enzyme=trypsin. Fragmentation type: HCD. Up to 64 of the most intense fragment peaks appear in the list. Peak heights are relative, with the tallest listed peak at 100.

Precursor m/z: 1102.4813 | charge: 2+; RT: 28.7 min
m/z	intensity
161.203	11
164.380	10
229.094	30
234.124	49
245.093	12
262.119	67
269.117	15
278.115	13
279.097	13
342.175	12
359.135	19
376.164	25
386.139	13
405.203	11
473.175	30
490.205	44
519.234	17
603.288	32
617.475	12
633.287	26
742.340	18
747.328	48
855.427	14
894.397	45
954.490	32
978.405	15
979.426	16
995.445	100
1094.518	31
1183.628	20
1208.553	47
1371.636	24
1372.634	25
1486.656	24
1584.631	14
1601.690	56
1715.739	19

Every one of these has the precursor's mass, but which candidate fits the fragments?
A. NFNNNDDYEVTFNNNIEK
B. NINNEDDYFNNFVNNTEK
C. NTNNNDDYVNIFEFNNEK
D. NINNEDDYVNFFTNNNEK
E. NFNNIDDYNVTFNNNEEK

E, that is, NFNNIDDYNVTFNNNEEK.

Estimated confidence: very strong, 99%
Peak assignments: 229.09 (internal-NN), 234.12 (a2), 245.09 (b2-NH3), 262.12 (b2), 278.12 (internal-YN), 279.10 (internal-DY), 342.18 (internal-NNI), 359.14 (b3-NH3), 376.16 (b3), 405.20 (y3), 473.18 (b4-NH3), 490.21 (b4), 519.23 (y4), 603.29 (b5), 633.29 (y5), 747.33 (y6), 894.40 (y7), 978.41 (b8-H2O), 995.45 (y8), 1094.52 (y9), 1208.55 (y10), 1371.64 (y11), 1372.63 (y11+i), 1486.66 (y12), 1584.63 (y13-NH3), 1601.69 (y13)